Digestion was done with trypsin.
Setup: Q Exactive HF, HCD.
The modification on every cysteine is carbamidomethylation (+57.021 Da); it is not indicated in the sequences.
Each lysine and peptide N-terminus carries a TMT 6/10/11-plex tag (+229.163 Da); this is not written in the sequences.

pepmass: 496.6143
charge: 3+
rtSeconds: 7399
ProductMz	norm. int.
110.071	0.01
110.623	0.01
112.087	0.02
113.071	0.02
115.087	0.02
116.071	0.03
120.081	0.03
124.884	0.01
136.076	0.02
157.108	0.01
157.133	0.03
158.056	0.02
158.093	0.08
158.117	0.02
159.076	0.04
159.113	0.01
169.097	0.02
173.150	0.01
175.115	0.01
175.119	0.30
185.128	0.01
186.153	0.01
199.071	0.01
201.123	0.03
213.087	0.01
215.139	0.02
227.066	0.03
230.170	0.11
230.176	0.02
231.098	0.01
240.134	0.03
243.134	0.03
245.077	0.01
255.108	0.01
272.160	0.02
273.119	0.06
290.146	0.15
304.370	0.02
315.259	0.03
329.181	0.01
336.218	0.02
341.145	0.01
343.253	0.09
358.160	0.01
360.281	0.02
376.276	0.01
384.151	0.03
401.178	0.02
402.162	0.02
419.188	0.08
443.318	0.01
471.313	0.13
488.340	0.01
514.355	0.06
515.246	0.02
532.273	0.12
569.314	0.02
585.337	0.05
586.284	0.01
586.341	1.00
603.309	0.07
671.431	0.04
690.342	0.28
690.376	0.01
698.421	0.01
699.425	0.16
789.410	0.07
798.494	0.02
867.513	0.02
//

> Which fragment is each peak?
y(1) (175.12); y(2) (290.15); y(3) (419.19); y(4) (532.27); y(5) (603.31); y(6) (690.34); y(7) (789.41); b(1) (343.25); b(2) (471.31); b(3) (586.34); b(4) (699.43); b(5) (798.49); y(1)-H2O (157.11); y(1)-NH3 (158.09); y(2)-NH3 (273.12); y(3)-H2O (401.18); y(3)-NH3 (402.16); y(4)-NH3 (515.25); y(5)-NH3 (586.28); b(3)-NH3 (569.31); b(6)-H2O (867.51); a(1) (315.26); a(2) (443.32); a(4) (671.43); AL-CO internal (157.13); SA internal (159.08); AL internal (185.13); LE-CO internal (215.14); ED-H2O internal (227.07); LE internal (243.13); ED internal (245.08); SAL internal (272.16); LED internal (358.16); Imm-R-NH3 (112.09); tag ion (230.17)

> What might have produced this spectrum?
LQDIVSALEDR - 0.99

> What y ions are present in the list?
y1, y2, y3, y4, y5, y6 and y7.